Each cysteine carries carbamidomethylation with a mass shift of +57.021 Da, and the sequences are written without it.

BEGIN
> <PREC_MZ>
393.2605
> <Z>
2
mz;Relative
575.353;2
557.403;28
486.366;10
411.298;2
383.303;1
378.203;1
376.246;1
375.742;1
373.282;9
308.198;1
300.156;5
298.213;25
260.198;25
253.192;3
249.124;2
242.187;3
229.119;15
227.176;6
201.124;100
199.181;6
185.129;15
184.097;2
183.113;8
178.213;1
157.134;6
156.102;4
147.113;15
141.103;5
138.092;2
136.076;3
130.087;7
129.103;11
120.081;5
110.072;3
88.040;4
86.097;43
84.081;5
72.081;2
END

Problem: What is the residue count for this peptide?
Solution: The peptide has 7 residues.

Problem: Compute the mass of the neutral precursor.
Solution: It is 784.506 Da, since (m/z − 1.00728) × 2 gives that value.

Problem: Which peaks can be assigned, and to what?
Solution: 147.113 = y1, 260.198 = y2, 373.282 = y3, 486.366 = y4, 557.403 = y5, 229.119 = b2, 300.156 = b3, 129.103 = y1-H2O, 130.087 = y1-NH3, 242.187 = y2-H2O, 201.124 = a2, 157.134 = internal-AI-CO, 185.129 = internal-AI, 199.181 = internal-II-CO, 227.176 = internal-II, 298.213 = internal-AII, 411.298 = internal-AIII, 84.081 = immonium K-NH3, 86.097 = immonium L/I

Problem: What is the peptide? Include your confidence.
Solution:
* LN[+0.9840]AIIIK (confidence 99%)

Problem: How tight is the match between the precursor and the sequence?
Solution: m/z calculated: 393.2602. Resulting error: +0.8 ppm.

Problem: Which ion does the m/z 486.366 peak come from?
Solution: That's y4 at m/z 486.366, in other words the last 4 residues (IIIK), charge 1+.

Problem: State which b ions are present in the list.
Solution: b2 and b3.